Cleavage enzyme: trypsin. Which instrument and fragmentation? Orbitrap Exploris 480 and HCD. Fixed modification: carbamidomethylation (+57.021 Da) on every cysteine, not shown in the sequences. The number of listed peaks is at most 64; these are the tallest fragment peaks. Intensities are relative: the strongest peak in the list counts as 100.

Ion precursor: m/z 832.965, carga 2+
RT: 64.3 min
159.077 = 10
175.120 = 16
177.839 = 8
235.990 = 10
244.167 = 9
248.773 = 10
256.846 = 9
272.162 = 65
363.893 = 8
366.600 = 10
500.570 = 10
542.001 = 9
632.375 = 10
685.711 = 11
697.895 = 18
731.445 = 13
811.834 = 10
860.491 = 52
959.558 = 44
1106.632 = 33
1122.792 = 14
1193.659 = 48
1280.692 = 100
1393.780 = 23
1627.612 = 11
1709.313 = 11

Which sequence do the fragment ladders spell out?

Precursor (2+) at m/z 832.965: neutral mass 1663.915 Da.

y-ion ladder, read starting at the C-terminus, from H2O plus a proton (19.018):
y1 175.120: +156.102 = R
y(n) 632.375: +457.255 = an unresolved gap
y(n) 731.445: +99.070 = V
y(n) 860.491: +129.046 = E
y(n) 959.558: +99.067 = V
y(n) 1106.632: +147.074 = F
y(n) 1193.659: +87.027 = S
y(n) 1280.692: +87.033 = S
y(n) 1393.780: +113.088 = L/I
Delta (MH+ - last y): 271.14 = a gap (could be D + R, in either order)

b series read N-terminus first; origin at a proton (1.007):
b2 159.077: +158.070 = a gap (could be A + S, or G + T, in either order)
b3 272.162: +113.085 = L/I

From these steps alone: <158.070>LLSSFVEV<457.255>R. Mass does not tell L from I, so L stands for either.

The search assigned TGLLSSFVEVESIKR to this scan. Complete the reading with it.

- TG: calculated 158.069, observed 158.070
- ESIK: calculated 457.254, observed 457.255
Peptide mass: 1663.914 Da (calculated).

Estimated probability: 99%
Ion assignments: y_1 (175.120), y_5 (632.375), y_6 (731.445), y_7 (860.491), y_8 (959.558), y_9 (1106.632), y_10 (1193.659), y_11 (1280.692), y_12 (1393.780), b_2 (159.077), b_3 (272.162), a_3 (244.167)